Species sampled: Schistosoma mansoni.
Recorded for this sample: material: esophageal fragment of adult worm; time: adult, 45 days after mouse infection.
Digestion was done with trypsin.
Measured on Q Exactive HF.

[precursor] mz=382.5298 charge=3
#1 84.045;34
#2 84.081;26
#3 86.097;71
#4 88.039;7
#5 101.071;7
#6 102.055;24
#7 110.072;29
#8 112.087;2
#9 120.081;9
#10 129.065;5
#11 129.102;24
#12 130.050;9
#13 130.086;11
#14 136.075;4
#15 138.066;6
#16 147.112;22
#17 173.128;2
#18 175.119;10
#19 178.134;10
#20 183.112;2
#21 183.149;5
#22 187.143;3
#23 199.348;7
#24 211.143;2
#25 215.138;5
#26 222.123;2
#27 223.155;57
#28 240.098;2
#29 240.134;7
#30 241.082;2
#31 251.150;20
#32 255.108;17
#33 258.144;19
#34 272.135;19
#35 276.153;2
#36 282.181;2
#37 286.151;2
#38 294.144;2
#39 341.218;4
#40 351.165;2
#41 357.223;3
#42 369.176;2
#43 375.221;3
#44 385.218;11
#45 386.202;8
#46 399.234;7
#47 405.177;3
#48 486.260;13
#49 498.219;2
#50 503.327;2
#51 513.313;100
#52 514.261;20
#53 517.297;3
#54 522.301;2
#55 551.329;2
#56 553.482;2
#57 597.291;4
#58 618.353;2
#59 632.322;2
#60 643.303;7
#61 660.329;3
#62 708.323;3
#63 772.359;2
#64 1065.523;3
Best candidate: DRLEEQVEK (high)
PTMs: none | Molecular formula: C47H80N14O19 | Monoisotopic mass: 1144.5724 Da | Explained intensity: 48% | Bonds covered: 7 of 8 | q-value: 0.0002 | Source protein: MICOS complex subunit MIC60 (A0A3Q0KGG3) | Residues: 239-247 | Observed mass: 1144.568 Da | Order not shown by the fragments: D1-R2
Assignments:
#1 84.045;34 (imm E-H2O)
#2 84.081;26 (imm K-NH3)
#3 86.097;71 (imm L/I)
#4 88.039;7 (a1+)
#5 101.071;7 (imm Q)
#6 102.055;24 (imm E)
#7 110.072;29 (unknown)
#8 112.087;2 (imm R-NH3)
#9 120.081;9 (unknown)
#10 129.065;5 (unknown)
#11 129.102;24 (y1-H2O+)
#12 130.050;9 (unknown)
#13 130.086;11 (y1-NH3+)
#14 136.075;4 (unknown)
#15 138.066;6 (unknown)
#16 147.112;22 (y1+)
#17 173.128;2 (unknown)
#18 175.119;10 (unknown)
#19 178.134;10 (unknown)
#20 183.112;2 (unknown)
#21 183.149;5 (unknown)
#22 187.143;3 (unknown)
#23 199.348;7 (unknown)
#24 211.143;2 (unknown)
#25 215.138;5 (unknown)
#26 222.123;2 (unknown)
#27 223.155;57 (unknown)
#28 240.098;2 (unknown)
#29 240.134;7 (unknown)
#30 241.082;2 (unknown)
#31 251.150;20 (unknown)
#32 255.108;17 (b2-NH3+)
#33 258.144;19 (y2-H2O+)
#34 272.135;19 (b2+)
#35 276.153;2 (y2+)
#36 282.181;2 (unknown)
#37 286.151;2 (unknown)
#38 294.144;2 (unknown)
#39 341.218;4 (unknown)
#40 351.165;2 (unknown)
#41 357.223;3 (a3+)
#42 369.176;2 (unknown)
#43 375.221;3 (y3+)
#44 385.218;11 (b3+)
#45 386.202;8 (unknown)
#46 399.234;7 (int. RLE)
#47 405.177;3 (unknown)
#48 486.260;13 (unknown)
#49 498.219;2 (unknown)
#50 503.327;2 (unknown)
#51 513.313;100 (unknown)
#52 514.261;20 (b4+)
#53 517.297;3 (unknown)
#54 522.301;2 (unknown)
#55 551.329;2 (unknown)
#56 553.482;2 (unknown)
#57 597.291;4 (unknown)
#58 618.353;2 (unknown)
#59 632.322;2 (y5+)
#60 643.303;7 (b5+)
#61 660.329;3 (unknown)
#62 708.323;3 (unknown)
#63 772.359;2 (unknown)
#64 1065.523;3 (unknown)